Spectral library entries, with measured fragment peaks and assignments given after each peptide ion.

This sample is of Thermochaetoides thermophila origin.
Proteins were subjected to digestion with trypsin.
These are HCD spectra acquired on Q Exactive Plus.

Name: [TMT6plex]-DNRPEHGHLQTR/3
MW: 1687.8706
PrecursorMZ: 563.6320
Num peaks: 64
101.071 8 immonium Q
110.071 57 immonium H
112.087 9 immonium R-NH3
140.143 13
158.092 11 y1-NH3
167.092 7 internal HG-CO
173.467 83
175.119 51 y1
195.087 9 internal HG
230.170 19 intact tag
259.140 13 y2-NH3
273.212 9
308.174 30 b3++
345.197 72 b1
382.533 14
404.225 10 y3
407.224 12
419.893 8
421.221 21 b5++
424.728 19 y7++
459.240 8 b2
472.242 9
476.262 8
481.240 10 b6-NH3++
489.754 12 b6++
517.307 18 y4
518.263 14 b7++
519.766 13
537.777 13 y9++
543.289 11
543.619 13
543.955 36
548.957 18
549.624 30
551.950 10
552.285 24
557.630 14 p-H2O+++
557.957 84 p-NH3+++
572.794 30
578.280 11 b8-NH3++
586.793 47 b8++
598.312 23 b3-NH3
629.336 10
629.839 11
643.334 27 b9++
654.369 17 y5
664.338 12 y11-NH3++
672.848 100 y11++
707.362 14 b10++
707.863 15 b10++ M+1
711.392 58 y6
735.878 9
737.368 7
748.880 14 b11-H2O++
758.375 15
758.875 19
765.880 16
766.384 61
767.385 72
824.409 18 b5-NH3
848.448 40 y7
959.494 8
978.493 11 b6
1074.548 42 y9
Conf.: 0.99

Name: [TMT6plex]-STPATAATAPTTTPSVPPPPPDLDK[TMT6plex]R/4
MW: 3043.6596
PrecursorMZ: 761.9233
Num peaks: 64
155.082 5
167.082 10 internal PS-H2O
167.118 5 internal PP-CO
171.113 7 internal TP-CO
173.465 6
175.119 5 y1
181.097 5 internal TP-H2O
185.092 18 internal PS
195.113 10 internal PP
199.108 10 internal TP
226.119 13
230.171 8 intact tag
264.134 12
266.150 9
266.692 7 y2++
282.145 17
335.192 12
341.109 6
344.197 7
365.182 7
370.711 33
376.276 5
379.716 11
381.213 4 internal PSVP
383.192 12
401.204 5 internal PTTT
412.184 7
415.235 10
418.250 12 b2
421.914 5 y9+++
447.748 6
454.265 5 y10+++
456.753 28
465.759 5
492.272 14
532.378 26 y2
535.314 20 y7++
583.341 4
583.841 70 y8++
586.341 18 b4
632.367 58 y9++
635.305 4 internal PPPDLD
669.378 15 b5-H2O
680.394 5
680.894 100 y10++
687.389 34 b5
730.431 5 y11++
758.427 23 b6
822.471 19 y13++
829.472 19
886.487 5
887.423 10
912.502 10 b8-H2O
930.512 29 b8
943.476 4
957.522 4
972.572 7 y6
973.559 7 a9
983.539 21 b9-H2O
1001.549 51 b9
1069.619 13 y7
1166.675 32 y8
1263.728 20 y9
1360.781 32 y10
Conf.: 0.99

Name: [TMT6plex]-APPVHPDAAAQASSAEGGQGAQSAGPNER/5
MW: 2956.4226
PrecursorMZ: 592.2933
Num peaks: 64
101.071 7 immonium Q
110.071 15 immonium H
157.060 6
159.076 11 internal AS
173.464 24
173.474 10
175.119 16 y1
186.087 12 internal GQ
198.087 6
200.103 7 internal AQ
201.087 6 internal AE
228.097 6
230.170 6 intact tag
239.095 6
243.109 17 internal GGQ
258.132 9 y4++
269.124 9 internal GPN
284.124 7 internal PDA
285.009 8
286.643 5 y5++
299.061 8
301.207 12 b1
326.145 5
354.141 10
355.070 33
355.161 7 internal PDAA
366.224 13 b5++
411.164 10
420.701 8 y8-H2O++
431.239 6 internal PPVH
472.264 23 b7++
473.329 9
498.230 5 y4-NH3
507.782 35 b8++
515.258 32 y4
542.801 6
543.301 91 b9++
554.257 8 internal PDAAAQ
555.253 13 y5-NH3
572.279 90 y5
578.323 5
578.820 100 b10++
587.333 37
594.381 29 b4
628.852 12
642.849 87 b11++
643.308 22
678.368 46 b12++
703.443 6 a5
712.880 19 b13-H2O++
721.881 7 b13++
730.348 68 y7
731.440 47 b5
747.393 12
756.392 16 b14-H2O++
762.430 7
791.911 6 b15-H2O++
792.416 6 b15-H2O++ M+1
840.397 7 y8-H2O
841.382 17 y8-NH3
858.407 30 y8
929.444 10 y9
986.466 26 y10
1228.568 5 y13
Conf.: 0.99

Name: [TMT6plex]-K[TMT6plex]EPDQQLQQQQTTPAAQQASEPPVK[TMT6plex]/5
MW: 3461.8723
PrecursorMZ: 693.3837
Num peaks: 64
101.071 17 immonium Q
102.055 7 immonium E
110.071 23
136.075 7
141.102 8 internal PA-CO
146.092 6
155.081 8
169.097 13 internal PA
169.133 7
173.467 40
175.119 8
185.092 6
200.102 11 internal AQ
212.103 9
230.170 31 intact tag
239.113 7
240.098 15
240.134 8 internal PAA
248.180 11
257.124 19 internal QQ
269.125 6
286.702 15 y3++
301.207 9
335.229 60 y4++
358.739 7 b2++
368.194 13 internal PAAQ
376.276 47 y1
388.727 7
464.778 18 b4++
473.329 9
475.345 16 y2
528.810 12 b5++
537.322 6
542.305 8
572.398 57 y3
573.290 6
578.840 12
592.838 55 b6++
649.380 31 b7++
658.379 17
659.689 6
665.364 7
669.450 100 y4
674.394 7
678.347 6
699.413 10
704.312 10
713.410 47 b8++
726.410 7 y12++
777.440 33 b9++
784.411 7
817.397 9
841.465 23 b10++
869.513 9
871.442 15
885.527 15 y6
888.437 15
905.497 11 b11++
971.474 10
997.538 9 b13-H2O++
1006.552 8 b13++
1070.485 10
1071.491 13
1208.546 7
Conf.: 0.99